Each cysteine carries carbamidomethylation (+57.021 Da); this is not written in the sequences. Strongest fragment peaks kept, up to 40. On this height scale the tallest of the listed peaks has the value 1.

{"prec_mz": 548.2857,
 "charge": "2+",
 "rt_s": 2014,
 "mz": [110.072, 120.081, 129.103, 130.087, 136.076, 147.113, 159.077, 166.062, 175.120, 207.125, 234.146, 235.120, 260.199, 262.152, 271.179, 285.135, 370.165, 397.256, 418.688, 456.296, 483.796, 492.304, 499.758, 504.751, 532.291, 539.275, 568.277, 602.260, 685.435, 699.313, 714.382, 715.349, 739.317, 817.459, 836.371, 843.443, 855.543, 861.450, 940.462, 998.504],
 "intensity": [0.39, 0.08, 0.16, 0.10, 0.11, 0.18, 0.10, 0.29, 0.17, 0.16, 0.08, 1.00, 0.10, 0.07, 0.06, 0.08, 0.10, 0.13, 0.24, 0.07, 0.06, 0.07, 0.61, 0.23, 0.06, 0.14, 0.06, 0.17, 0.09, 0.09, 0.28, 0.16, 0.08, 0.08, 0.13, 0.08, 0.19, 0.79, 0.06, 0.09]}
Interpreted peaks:
  235.120 b2
  861.450 y7
  499.758 y8^2
  110.072 immonium H
  714.382 y6
  418.688 b7^2
  147.113 y1
  207.125 a2
  129.103 y1-18
  539.275 p-18^2
  836.371 b7
  397.256 y3
  260.199 y2
  130.087 y1-17
  998.504 y8
  699.313 b6
  120.081 immonium F
  285.135 internal HF
  843.443 y7-18
Proposed peptide: PHFTSEHIK, 0.99
Theoretical neutral mass: 1094.5509 Da | Error: +5.4 ppm | Share of listed intensity explained: 67% | Protein: U5 small nuclear ribonucleoprotein 200 kDa helicase (SNRNP200, O75643) | Protein's organism: Homo sapiens | Order taken from the database: T4-E6

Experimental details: organism=Homo sapiens. Tandem mass spectra were obtained by HCD.